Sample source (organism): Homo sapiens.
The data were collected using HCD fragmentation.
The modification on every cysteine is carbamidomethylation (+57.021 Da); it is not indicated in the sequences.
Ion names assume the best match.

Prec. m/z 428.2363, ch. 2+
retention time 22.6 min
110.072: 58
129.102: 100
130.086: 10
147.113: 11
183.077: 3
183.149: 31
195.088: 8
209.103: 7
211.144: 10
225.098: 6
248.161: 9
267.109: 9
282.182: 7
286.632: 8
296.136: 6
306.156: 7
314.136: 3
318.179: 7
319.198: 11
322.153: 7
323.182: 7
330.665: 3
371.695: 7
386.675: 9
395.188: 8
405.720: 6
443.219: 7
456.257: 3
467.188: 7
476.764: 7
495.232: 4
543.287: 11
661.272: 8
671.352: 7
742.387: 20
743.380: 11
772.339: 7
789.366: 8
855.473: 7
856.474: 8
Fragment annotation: 110.072 Imm-H, 129.102 y1-H2O, 130.086 y1-NH3, 147.113 y1, 248.161 y2, 296.136 int(SHA), 319.198 y3, 371.695 y7(2+), 456.257 y4, 543.287 y5, 671.352 y6, 742.387 y7, 855.473 prec
Leading candidate: LAQSHATK - 0.99
Monoisotopic mass: 854.4610 Da | Precursor error: -3.5 ppm | Intensity explained: 55% | Backbone bonds with an ion: 7 of 7 | Protein: Myoglobin (MB, P02144) | Location: 90-97 | Taxon: Homo sapiens | Observed mass: 854.458 Da